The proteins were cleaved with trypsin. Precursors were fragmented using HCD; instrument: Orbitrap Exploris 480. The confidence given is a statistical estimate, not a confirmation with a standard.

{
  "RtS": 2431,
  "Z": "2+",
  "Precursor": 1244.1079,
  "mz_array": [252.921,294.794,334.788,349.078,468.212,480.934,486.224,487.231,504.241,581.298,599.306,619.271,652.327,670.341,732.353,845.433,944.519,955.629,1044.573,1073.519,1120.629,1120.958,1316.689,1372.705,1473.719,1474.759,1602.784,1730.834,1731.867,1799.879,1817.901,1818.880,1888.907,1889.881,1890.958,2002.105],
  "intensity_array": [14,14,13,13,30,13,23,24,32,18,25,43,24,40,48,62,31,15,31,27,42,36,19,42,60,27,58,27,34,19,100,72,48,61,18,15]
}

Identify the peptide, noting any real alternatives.
1. EIQDLASQETGELEVLLDEAER | 0.99

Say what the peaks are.
b4-H2O 468.212
b4 486.224
y4 504.241
b5-H2O 581.298
b5 599.306
y5 619.271
b6-H2O 652.327
b6 670.341
y6 732.353
y7 845.433
y8 944.519
y12 1372.705
y13 1473.719
y14 1602.784
y15 1730.834
y16-H2O 1799.879
y16 1817.901
y17 1888.907

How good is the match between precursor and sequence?
m/z (calc) = 1244.1085; error = -0.5 ppm.

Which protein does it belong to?
Replicative DNA helicase (dnaB, Q1D285), residues 127 to 148.

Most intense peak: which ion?
The m/z 1817.901 peak is y16, meaning the last 16 residues (SQETGELEVLLDEAER), charge 1+.

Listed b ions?
b4, b5 and b6.